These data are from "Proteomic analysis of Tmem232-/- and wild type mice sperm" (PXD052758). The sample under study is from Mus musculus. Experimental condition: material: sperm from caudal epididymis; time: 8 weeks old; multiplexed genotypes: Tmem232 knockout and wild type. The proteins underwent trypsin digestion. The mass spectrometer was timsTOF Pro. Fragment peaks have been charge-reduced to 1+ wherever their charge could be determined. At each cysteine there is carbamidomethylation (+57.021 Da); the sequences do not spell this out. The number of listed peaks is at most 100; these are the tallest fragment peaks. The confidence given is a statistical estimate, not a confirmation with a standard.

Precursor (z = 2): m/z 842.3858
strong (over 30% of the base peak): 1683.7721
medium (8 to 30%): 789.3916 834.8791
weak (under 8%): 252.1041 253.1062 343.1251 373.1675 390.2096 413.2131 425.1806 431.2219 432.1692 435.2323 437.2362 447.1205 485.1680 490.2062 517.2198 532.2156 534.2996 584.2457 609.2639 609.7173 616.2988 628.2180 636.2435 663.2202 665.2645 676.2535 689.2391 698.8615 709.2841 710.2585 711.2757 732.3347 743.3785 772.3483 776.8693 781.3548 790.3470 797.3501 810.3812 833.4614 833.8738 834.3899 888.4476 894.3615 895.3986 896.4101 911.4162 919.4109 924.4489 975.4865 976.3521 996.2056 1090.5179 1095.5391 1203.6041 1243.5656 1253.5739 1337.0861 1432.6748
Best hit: NHNDLN(deam)SVPQEPYR (85%)
Error: -4.6 ppm
Intensity explained: 48%
Bond coverage: 7 of 13
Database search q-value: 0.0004
Taxon: Mus musculus
Fragment annotation: y3 = 435.2323, y6 = 789.3916, y7 = 888.4476, y8 = 975.4865, y9 = 1090.5179, y10 = 1203.6041, y12 = 1432.6748, b6 = 709.2841, b8 = 895.3986, y6-NH3 = 772.3483, y13-NH3²⁺ = 776.8693, precursor-NH3²⁺ = 833.8738, precursor = 1683.7721